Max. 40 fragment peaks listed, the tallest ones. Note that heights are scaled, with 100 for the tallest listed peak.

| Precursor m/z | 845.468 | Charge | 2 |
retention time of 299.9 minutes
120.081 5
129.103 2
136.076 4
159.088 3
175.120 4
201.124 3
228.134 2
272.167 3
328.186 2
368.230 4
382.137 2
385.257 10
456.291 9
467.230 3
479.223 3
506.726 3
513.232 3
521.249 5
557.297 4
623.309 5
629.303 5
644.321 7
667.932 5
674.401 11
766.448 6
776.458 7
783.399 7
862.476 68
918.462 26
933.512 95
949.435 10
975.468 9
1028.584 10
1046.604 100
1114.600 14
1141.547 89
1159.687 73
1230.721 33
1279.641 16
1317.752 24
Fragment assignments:
y1	175.120
y3	385.257
y4	456.291
y6	674.401
y8	862.476
y9	933.512
y10	1046.604
y11	1159.687
y12	1230.721
y13	1317.752
b7	644.321
y3-NH3	368.230
y10-H2O	1028.584
b6-H2O	513.232
LS internal	201.124
imm(F)	120.081
Match: GSDLSALLASTFAAPLR [near certain, 99%]
Elemental formula: C75H124N20O24; Share of listed intensity explained: 66%; Stretches of unproven order: G1-L4, S10-T11, F12-A13, P15-L16

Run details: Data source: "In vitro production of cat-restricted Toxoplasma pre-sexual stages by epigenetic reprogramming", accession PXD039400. Species in the dataset: Homo sapiens and Toxoplasma gondii RH. Sample conditions: strain: RH AP2XII-1 mAID / AP2XI-2 mAID; material: infected human foreskin fibroblast cells; genotype: AP2XII-1 and AP2XI-2 conditional double knockdown (auxin-inducible degron); treatment: indole-3-acetic acid (AP2 depletion); time: 48 h; medium: DMEM with 10% fetal bovine serum. The digest was prepared with trypsin. Source instrument: Q Exactive HF.